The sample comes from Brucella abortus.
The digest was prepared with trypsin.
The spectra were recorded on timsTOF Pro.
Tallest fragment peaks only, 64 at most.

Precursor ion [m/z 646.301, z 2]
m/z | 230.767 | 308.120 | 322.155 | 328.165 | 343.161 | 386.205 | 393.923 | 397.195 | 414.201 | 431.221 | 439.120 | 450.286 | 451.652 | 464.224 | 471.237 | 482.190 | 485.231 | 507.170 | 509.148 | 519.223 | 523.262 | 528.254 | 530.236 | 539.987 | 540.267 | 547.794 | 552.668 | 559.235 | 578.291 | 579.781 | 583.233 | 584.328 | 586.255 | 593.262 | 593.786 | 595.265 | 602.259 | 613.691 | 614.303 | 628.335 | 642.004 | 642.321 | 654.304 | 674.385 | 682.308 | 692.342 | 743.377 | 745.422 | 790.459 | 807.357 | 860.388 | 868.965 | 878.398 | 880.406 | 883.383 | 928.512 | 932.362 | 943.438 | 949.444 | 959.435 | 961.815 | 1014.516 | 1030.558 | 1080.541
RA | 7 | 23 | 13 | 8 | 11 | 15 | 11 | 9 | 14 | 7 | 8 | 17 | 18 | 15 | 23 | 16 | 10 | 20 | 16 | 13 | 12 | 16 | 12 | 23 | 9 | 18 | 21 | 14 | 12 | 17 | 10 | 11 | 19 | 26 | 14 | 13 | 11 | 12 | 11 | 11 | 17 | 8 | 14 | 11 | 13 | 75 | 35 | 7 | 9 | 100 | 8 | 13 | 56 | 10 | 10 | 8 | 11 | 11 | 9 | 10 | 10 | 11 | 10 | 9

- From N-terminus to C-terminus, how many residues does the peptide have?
  Peptide length = 12 residues.

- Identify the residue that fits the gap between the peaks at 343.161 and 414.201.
  The step is 71.040; alanine (A) has residue mass 71.037 and matches it.

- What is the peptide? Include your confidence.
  {"DLNAADVEAAM[Oxidation]R": "very strong"}

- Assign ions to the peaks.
  322.155 y2, 343.161 b3, 386.205 a4, 414.201 b4, 464.224 y4, 485.231 b5, 579.781 y11-H2O^2, 583.233 b6-NH3, 593.262 y5, 614.303 prec-CH4SO^2, 628.335 y6-CH4SO, 682.308 b7-NH3, 692.342 y6, 807.357 y7, 860.388 y8-H2O, 878.398 y8, 949.444 y9